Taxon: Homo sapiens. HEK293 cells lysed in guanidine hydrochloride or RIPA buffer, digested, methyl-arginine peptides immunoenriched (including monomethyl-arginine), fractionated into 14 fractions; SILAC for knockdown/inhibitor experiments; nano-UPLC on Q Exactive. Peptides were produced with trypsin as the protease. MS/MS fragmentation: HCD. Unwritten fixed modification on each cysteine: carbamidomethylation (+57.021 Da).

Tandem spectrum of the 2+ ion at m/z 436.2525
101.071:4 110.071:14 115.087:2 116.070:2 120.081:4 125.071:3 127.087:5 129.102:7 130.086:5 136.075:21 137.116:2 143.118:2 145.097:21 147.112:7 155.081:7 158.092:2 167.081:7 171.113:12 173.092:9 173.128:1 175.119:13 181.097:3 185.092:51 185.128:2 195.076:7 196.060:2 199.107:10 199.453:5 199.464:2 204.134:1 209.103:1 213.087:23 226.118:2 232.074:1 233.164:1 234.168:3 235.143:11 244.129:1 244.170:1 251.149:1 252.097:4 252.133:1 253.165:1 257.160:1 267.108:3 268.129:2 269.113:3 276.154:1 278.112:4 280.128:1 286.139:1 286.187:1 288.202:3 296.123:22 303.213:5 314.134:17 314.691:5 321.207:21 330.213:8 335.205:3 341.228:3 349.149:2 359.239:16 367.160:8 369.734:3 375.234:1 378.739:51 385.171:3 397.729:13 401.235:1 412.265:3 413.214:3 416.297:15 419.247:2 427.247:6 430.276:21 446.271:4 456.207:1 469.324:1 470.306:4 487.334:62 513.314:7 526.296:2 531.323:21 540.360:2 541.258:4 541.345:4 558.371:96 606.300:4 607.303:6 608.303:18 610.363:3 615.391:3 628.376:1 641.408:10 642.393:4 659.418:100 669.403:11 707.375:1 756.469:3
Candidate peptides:
1. DPTAALRK [99%]
Chemical formula: C37H66N12O12
Theoretical neutral mass: 870.4923 Da
Error: -2.1 ppm
Intensity explained: 69%
Cleavages seen: 7 of 7
Species: Homo sapiens
Neutral mass: 870.490 Da
Ion assignments: {"y6": 659.42, "y5": 558.37, "y4": 487.33, "y7^2": 378.74, "a2": 185.09, "b2": 213.09, "b3-H2O": 296.12, "internal TA-CO": 145.10, "y6-H2O^2": 321.21, "b3": 314.13, "y3": 416.30, "internal PT-CO": 171.11, "internal PT": 199.11, "y6-H2O": 641.41, "internal TA": 173.09, "y6^2": 330.21, "b4-H2O": 367.16, "b2-H2O": 195.08, "y1-H2O": 129.10, "internal TA-H2O": 155.08, "y1": 147.11, "prec-H2O^2": 427.25, "y2": 303.21, "y1-NH3": 130.09, "y5-NH3": 541.35, "y6-NH3": 642.39, "y4-NH3": 470.31, "internal PT-H2O": 181.10, "y7": 756.47, "internal PTAALR": 610.36, "internal AALR": 412.27, "b4": 385.17, "y7-H2O^2": 369.73, "internal ALR": 341.23, "internal TAA-H2O": 226.12, "internal AL": 185.13, "b7-H2O": 707.38, "y4^2": 244.17, "a3": 286.14, "b5": 456.21, "internal TAA": 244.13, "y4-H2O": 469.32, "y2-NH3": 286.19}